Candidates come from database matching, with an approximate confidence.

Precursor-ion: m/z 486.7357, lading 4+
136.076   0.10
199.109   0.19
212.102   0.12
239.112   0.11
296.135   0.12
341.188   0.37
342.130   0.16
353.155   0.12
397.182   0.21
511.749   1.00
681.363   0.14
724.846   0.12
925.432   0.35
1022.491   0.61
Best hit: VGTHTPNGGTPEDYRTNK
Assignment confidence: 60%
Measured neutral mass: 1942.914 Da
Matched peaks:
136.076,imm Y
199.109,int TP
212.102,int PN
239.112,int TH
296.135,int GTH
341.188,y5^2+
342.130,int PED
397.182,int GTHT
511.749,y8^2+
681.363,y5
724.846,y13^2+
925.432,y7
1022.491,y8

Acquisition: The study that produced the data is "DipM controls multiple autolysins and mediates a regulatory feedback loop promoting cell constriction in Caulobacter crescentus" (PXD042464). Derived from Caulobacter vibrioides. Recorded for this sample: strain: NA1000 derivative; material: cells; extract: anti-FLAG co-immunoprecipitation after formaldehyde crosslinking. Peptides were generated by digestion with trypsin. Note that the data were acquired on Q Exactive Plus with HCD fragmentation.